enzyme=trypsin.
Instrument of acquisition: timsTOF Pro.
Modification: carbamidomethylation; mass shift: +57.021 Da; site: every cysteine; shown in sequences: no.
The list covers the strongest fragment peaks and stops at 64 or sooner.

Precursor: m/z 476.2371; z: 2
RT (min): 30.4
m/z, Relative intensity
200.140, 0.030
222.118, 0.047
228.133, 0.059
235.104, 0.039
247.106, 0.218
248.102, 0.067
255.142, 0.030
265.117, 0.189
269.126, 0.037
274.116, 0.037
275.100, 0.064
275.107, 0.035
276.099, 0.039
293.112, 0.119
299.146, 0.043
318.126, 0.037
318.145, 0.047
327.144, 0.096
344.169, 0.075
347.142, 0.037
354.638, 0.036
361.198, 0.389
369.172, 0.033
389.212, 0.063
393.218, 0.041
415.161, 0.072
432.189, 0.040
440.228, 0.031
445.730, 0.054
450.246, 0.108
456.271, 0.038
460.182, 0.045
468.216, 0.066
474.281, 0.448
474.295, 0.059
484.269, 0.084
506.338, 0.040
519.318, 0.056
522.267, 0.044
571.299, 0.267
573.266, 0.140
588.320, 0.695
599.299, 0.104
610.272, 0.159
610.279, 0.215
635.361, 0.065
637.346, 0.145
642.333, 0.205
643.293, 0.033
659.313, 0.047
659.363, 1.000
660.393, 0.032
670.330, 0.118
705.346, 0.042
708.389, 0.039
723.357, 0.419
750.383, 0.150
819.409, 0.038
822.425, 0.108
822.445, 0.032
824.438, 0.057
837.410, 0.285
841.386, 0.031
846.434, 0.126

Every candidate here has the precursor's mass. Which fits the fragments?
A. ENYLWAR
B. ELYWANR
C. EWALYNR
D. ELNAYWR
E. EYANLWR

Answer E: EYANLWR. b and y ions that find a matching peak: 2 for A, 1 for B, 1 for C, 2 for D and 6 for E.

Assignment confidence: 99%
Assigned peaks: [(659.36, "y5"), (588.32, "y4"), (474.28, "y3"), (361.20, "y2"), (571.30, "y4-NH3"), (642.33, "y5-NH3"), (265.12, "a2"), (573.27, "b5-H2O"), (293.11, "b2"), (822.43, "y6"), (344.17, "y2-NH3"), (275.10, "b2-H2O"), (228.13, "internal NL"), (460.18, "b4-H2O"), (456.27, "y3-H2O"), (200.14, "internal NL-CO")]